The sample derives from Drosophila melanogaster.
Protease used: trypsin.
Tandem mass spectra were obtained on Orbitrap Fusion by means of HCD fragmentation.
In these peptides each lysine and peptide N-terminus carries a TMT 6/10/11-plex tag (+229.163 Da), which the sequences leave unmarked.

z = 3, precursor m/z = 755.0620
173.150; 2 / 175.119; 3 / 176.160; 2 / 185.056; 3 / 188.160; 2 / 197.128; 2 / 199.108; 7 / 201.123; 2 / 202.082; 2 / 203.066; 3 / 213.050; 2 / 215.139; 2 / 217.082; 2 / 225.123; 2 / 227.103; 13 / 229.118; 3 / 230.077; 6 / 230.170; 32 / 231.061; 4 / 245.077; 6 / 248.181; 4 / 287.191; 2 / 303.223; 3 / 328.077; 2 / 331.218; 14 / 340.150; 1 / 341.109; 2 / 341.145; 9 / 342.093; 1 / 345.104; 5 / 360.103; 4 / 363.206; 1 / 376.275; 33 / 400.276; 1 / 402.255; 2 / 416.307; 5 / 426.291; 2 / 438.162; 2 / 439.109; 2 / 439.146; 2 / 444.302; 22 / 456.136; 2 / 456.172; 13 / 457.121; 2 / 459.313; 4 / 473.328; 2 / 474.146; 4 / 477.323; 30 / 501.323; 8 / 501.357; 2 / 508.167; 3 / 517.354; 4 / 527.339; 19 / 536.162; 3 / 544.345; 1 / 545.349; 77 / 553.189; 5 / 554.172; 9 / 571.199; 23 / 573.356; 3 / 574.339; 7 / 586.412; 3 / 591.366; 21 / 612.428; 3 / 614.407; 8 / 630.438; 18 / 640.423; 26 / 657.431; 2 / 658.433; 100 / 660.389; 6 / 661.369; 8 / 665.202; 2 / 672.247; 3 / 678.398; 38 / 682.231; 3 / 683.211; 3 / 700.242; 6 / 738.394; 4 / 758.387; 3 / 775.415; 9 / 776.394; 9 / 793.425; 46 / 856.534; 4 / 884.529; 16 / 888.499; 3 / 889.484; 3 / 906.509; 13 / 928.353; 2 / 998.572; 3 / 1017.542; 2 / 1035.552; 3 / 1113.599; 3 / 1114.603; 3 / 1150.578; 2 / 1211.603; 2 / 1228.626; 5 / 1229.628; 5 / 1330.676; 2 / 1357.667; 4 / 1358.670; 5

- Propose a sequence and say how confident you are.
  TITLPENDDELDSNTK (prob. 99%)

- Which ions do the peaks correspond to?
  int(DS-18) (185.056) | int(IT-18) (197.128) | int(PE-28) (199.108) | int(LD-28) (201.123) | int(SN) (202.082) | int(DS) (203.066) | int(IT) (215.139) | int(DE-28) (217.082) | int(PE) (227.103) | int(LD) (229.118) | int(ND) (230.077) | intact tag (230.170) | int(DD) (231.061) | int(DE) (245.077) | a1 (303.223) | b1 (331.218) | int(PEN) (341.145) | int(DDE-18) (342.093) | int(NDD) (345.104) | int(DDE) (360.103) | y1 (376.275) | a2 (416.307) | b2-18 (426.291) | b2 (444.302) | int(PEND) (456.172) | y2-18 (459.313) | int(ENDD) (474.146) | y2 (477.323) | a3 (517.354) | b3-18 (527.339) | b3 (545.349) | int(PENDD) (571.199) | y3-18 (573.356) | y3-17 (574.339) | y3 (591.366) | a4 (630.438) | b4-18 (640.423) | b4 (658.433) | y4-18 (660.389) | y4-17 (661.369) | y4 (678.398) | int(PENDDE) (700.242) | y5-18 (775.415) | y5-17 (776.394) | y5 (793.425) | a6 (856.534) | b6 (884.529) | y6-18 (888.499) | y6-17 (889.484) | y6 (906.509) | b7 (998.572) | y7-18 (1017.542) | y7 (1035.552) | b8 (1113.599) | b8 13C (1114.603) | y8 (1150.578) | b9-17 (1211.603) | b9 (1228.626) | b9 13C (1229.628) | b10 (1357.667) | b10 13C (1358.670)

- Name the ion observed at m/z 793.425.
  The ion y5 gives the peak at m/z 793.425; it corresponds to the last 5 residues (DSNTK), charge 1+.

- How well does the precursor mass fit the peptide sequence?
  The calculated m/z comes out at 755.0617, for an error of +0.4 ppm.

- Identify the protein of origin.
  DNA-directed RNA polymerase II subunit RPB2 (Polr2B, P08266), residues 872 to 887.

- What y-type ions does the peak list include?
  y1, y2, y3, y4, y5, y6, y7 and y8.